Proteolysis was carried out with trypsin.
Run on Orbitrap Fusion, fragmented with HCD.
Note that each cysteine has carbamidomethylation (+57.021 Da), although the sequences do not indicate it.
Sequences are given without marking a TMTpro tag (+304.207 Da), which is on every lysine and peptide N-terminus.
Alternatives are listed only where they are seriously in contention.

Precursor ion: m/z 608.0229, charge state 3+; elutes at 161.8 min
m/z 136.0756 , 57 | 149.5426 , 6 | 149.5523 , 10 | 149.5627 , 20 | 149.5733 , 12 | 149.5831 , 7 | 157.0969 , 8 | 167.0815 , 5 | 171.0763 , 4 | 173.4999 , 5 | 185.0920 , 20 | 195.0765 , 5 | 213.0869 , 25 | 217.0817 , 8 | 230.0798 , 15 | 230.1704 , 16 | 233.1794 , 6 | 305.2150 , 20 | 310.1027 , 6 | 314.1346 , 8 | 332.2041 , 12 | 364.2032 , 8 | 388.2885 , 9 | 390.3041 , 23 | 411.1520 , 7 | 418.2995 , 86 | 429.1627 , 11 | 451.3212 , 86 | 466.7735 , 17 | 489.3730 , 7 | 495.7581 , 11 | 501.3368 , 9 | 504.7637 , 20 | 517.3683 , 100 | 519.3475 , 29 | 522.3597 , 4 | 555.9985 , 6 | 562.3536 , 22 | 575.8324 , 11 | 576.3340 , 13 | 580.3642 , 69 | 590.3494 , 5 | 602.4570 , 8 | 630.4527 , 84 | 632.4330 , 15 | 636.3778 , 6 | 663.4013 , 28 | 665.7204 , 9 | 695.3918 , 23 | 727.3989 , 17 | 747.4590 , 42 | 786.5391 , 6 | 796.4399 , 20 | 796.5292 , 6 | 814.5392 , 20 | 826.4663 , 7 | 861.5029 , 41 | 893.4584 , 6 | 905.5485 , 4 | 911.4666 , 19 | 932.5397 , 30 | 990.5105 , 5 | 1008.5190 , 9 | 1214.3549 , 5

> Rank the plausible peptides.
- LVLPSPDTDEK [very strong]

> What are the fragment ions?
157.0969: int PS-CO | 167.0815: int PS-H2O | 185.0920: int PS | 213.0869: int PD | 217.0817: int DT | 305.2150: tag ion | 314.1346: int PDT | 390.3041: a_1 | 418.2995: b_1 | 429.1627: int PDTD | 451.3212: y_1 | 489.3730: a_2 | 495.7581: y_6-H2O²⁺ | 504.7637: y_6²⁺ | 517.3683: b_2 | 562.3536: y_2-H2O | 580.3642: y_2 | 602.4570: a_3 | 630.4527: b_3 | 695.3918: y_3 | 786.5391: a_5 | 796.4399: y_4 | 796.5292: b_5-H2O | 814.5392: b_5 | 893.4584: y_5-H2O | 911.4666: y_5 | 990.5105: y_6-H2O | 1008.5190: y_6

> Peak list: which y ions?
y1, y2, y3, y4, y5 and y6.

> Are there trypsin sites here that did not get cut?
No missed cleavages.

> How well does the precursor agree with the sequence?
The calculated value is m/z 608.0200, and the resulting error is +4.8 ppm.

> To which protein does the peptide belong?
Stalled ribosome sensor GCN1 (Gcn1, E9PVA8), residues 1111 to 1121.